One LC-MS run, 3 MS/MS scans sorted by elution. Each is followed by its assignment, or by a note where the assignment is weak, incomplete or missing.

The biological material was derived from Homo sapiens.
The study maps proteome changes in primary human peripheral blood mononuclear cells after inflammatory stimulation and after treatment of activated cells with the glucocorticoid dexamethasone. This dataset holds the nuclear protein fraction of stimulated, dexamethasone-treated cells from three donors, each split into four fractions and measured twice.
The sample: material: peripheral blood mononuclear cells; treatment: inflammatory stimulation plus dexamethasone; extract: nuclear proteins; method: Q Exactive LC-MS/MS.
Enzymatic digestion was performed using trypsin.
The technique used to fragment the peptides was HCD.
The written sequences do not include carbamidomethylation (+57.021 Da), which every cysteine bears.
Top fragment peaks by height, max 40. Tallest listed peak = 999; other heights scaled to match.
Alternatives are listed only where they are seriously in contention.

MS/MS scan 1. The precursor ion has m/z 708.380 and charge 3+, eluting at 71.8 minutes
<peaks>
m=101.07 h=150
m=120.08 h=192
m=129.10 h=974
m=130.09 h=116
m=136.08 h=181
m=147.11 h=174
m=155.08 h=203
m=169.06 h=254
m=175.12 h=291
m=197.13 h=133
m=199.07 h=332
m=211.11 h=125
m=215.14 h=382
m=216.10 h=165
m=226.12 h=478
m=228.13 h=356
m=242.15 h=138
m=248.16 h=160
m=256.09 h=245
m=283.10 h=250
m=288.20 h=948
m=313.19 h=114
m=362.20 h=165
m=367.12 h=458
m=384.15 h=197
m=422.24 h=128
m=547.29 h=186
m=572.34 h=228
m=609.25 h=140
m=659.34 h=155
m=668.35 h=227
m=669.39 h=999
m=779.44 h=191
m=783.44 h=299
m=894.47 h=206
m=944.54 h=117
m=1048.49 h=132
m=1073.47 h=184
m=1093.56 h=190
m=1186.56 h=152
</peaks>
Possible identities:
#1 (ac)-QGNMTAALQAALKNPPINTK 90%
Measured neutral mass: 2122.118 Da
Stretches of unproven order: Q1-K13, P16-I17
Assigned peaks: immonium Q at 101.07; y1-H2O at 129.10; y1-NH3 at 130.09; y1 at 147.11; y2 at 248.16; y3 at 362.20; y5 at 572.34; y6 at 669.39; y7 at 783.44

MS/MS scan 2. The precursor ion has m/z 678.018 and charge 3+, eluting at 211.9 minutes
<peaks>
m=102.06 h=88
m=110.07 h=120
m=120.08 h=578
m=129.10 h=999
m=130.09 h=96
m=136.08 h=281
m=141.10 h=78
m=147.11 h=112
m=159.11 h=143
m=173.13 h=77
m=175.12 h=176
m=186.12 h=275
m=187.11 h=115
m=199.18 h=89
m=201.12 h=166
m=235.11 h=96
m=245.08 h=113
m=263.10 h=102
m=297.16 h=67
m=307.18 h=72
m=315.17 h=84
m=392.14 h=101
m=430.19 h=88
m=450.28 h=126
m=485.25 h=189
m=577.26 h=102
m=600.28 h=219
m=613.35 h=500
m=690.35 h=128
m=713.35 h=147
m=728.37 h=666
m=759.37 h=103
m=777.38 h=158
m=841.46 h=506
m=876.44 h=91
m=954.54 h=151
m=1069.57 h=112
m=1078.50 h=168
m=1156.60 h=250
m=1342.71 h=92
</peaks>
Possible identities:
#1 GKEDFLSVSDIIDYFRK 99%
Measured neutral mass: 2031.032 Da
Stretches of unproven order: G1-K2, F15-R16
Assigned peaks: immonium E at 102.06; immonium F at 120.08; y1-H2O at 129.10; y1-NH3 at 130.09; immonium Y at 136.08; y1 at 147.11; int. SV-CO at 159.11; int. LS-CO at 173.13; b2 at 186.12; int. SV at 187.11; int. LS at 201.12; int. DF-CO at 235.11; int. ED at 245.08; int. DF at 263.10; b3-H2O at 297.16; y4²⁺ at 307.18; b3 at 315.17; int. EDF at 392.14; b4 at 430.19; y3 at 450.28; b5 at 577.26; y4 at 613.35; b6 at 690.35; y5 at 728.37; b7-H2O at 759.37; b7 at 777.38; y6 at 841.46; b8 at 876.44; y7 at 954.54; y8 at 1069.57; b10 at 1078.50; y9 at 1156.60; y11 at 1342.71

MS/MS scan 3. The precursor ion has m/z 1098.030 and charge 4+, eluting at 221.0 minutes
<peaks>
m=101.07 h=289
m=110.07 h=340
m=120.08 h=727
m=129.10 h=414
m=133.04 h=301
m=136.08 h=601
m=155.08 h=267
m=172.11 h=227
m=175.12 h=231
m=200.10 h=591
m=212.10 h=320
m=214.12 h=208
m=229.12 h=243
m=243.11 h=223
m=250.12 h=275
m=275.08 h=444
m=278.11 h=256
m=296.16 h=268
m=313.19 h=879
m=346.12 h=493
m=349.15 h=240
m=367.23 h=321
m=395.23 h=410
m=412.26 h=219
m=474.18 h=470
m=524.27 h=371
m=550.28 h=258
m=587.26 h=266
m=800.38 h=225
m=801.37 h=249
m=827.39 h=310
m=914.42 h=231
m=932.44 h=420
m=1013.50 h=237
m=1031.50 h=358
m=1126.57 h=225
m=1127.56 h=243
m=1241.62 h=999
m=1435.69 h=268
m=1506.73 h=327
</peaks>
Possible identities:
#1 QALVEFEDVLGACNAVNYAADNQIYIAGHPAFVNYSTSQK at M+1 75%
Measured neutral mass: 4388.091 Da (M+1 peak)
Assigned peaks: a1 at 101.07; immonium H at 110.07; immonium F at 120.08; y1-H2O at 129.10; immonium C(cam) at 133.04; immonium Y at 136.08; a2 at 172.11; b2 at 200.10; int. VN at 214.12; int. VE at 229.12; int. NQ at 243.11; int. NY-CO at 250.12; int. CN at 275.08; int. NY at 278.11; b3-NH3 at 296.16; b3 at 313.19; int. ACN at 346.12; int. NYA at 349.15; b4-NH3 at 395.23; b4 at 412.26; b5-NH3 at 524.27; y5 at 550.28; b7-NH3 at 800.38; y7 at 827.39; b8-H2O at 914.42; b8 at 932.44; b9-H2O at 1013.50; b9 at 1031.50; b10-NH3 at 1127.56; y11 at 1241.62; y13 at 1435.69; y14 at 1506.73